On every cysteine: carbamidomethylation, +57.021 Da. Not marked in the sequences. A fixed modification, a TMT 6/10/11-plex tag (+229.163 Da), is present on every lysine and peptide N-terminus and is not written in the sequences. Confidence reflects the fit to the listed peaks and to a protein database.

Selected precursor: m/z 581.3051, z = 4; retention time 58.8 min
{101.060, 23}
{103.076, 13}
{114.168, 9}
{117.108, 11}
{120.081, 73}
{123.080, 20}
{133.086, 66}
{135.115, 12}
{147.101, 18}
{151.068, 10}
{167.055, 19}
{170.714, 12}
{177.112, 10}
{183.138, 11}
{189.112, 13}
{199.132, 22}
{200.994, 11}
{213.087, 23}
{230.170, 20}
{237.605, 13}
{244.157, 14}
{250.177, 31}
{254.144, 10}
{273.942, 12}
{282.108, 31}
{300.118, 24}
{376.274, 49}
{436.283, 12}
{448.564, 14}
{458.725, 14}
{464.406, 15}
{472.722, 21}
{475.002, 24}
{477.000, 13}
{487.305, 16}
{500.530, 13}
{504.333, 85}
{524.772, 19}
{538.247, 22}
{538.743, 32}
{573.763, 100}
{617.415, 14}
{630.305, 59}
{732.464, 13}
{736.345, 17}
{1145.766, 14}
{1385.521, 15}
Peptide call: RY[Phospho]SEVMALPDSFIQK 0.90 / RYS[Phospho]EVMALPDSFIQK 0.10
Too few site-determining ions to place the modification firmly.
Modifications: phosphorylation on Y2
Intensity explained: 51%
Bond coverage: 8 of 14
Source protein: Pyruvate kinase (pklr, Q7SXK3)
Location: 7-21
Species: Danio rerio
Measured neutral mass: 2321.191 Da
Fragment annotation for the first candidate: 120.081 [Imm-F], 213.087 [int(PD)], 230.170 [cleaved tag], 244.157 [y2-NH3(2+)], 282.108 [int(PDS-H2O)], 300.118 [int(PDS)], 376.274 [y1], 472.722 [b5(2+)], 487.305 [y2-NH3], 504.333 [y2], 538.247 [b6(2+)], 573.763 [b7(2+)], 617.415 [y3], 630.305 [b8(2+)], 736.345 [b10(2+)]

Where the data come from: The sample analysed here came from Danio rerio. Recorded for this sample: material: liver; extract: IMAC phosphopeptide enrichment; tmt mix: wild type and elovl6 knockout livers. Proteins were proteolysed with trypsin. The mass spectrometer used was Q Exactive Plus, with HCD as the fragmentation method.